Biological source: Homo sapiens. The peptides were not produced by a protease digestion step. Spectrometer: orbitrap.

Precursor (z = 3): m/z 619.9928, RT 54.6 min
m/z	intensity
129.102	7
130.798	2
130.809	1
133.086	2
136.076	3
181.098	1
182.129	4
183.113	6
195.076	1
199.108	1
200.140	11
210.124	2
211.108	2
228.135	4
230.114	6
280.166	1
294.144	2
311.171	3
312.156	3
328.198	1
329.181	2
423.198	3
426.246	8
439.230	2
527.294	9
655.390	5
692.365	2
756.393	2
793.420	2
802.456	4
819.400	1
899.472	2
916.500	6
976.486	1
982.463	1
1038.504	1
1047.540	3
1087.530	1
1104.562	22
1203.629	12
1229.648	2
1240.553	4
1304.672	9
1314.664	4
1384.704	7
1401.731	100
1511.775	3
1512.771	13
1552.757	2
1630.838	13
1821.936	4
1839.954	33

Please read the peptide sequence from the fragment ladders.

From precursor m/z 619.9928 and charge 3+, the neutral mass comes to 1856.957 Da.

Take water plus a proton (19.018) as the start and read the y series from the C-terminus:
y? 426.246: +407.228 = an open gap
y? 527.294: +101.048 = T
y? 655.390: +128.096 = K
y? 802.456: +147.066 = F
y? 916.500: +114.044 = N
y? 1047.540: +131.040 = M
y? 1104.562: +57.022 = G
y? 1203.629: +99.067 = V
y? 1304.672: +101.043 = T
y? 1401.731: +97.059 = P
y? 1630.838: +229.107 = tentatively Q + T, order unknown
Delta mass, final y ion to intact peptide (MH+): 227.13 = tentatively A + R, or L/I + N, or Q + V, order unknown

With a proton (1.007) as the starting point, the b ladder from the N-terminus reads:
b2 228.135: +227.128 = tentatively A + R, or L/I + N, or Q + V, order unknown
b3 329.181: +101.046 = T

b 329.181 plus y 1401.731 differs from the neutral mass plus two protons by 128.06 = Q

These steps get as far as <227.128>TQPTVGMNFKT<407.228>, leaving the gaps open.

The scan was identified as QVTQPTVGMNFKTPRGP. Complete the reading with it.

QV weighs 227.127, for the gap of 227.128.
PRGP weighs 407.228, for the gap of 407.228.
Its calculated mass is 1856.957 Da, and the precursor gives 1856.957.

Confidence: 0.99
Fragment assignments: 181.098 is int. PT-H2O | 199.108 is int. PT | 200.140 is a2 | 210.124 is b2-H2O | 211.108 is b2-NH3 | 228.135 is b2 | 230.114 is int. TQ | 311.171 is b3-H2O | 312.156 is b3-NH3 | 328.198 is y6²⁺ | 329.181 is b3 | 426.246 is y4 | 439.230 is b4-H2O | 527.294 is y5 | 655.390 is y6 | 692.365 is y13-H2O²⁺ | 756.393 is b14-H2O²⁺ | 793.420 is b8-H2O | 802.456 is y7 | 899.472 is y8-NH3 | 916.500 is y8 | 1038.504 is b10-H2O | 1047.540 is y9 | 1087.530 is y10-NH3 | 1104.562 is y10 | 1203.629 is y11 | 1304.672 is y12 | 1384.704 is y13-NH3 | 1401.731 is y13 | 1511.775 is b14-H2O | 1630.838 is y15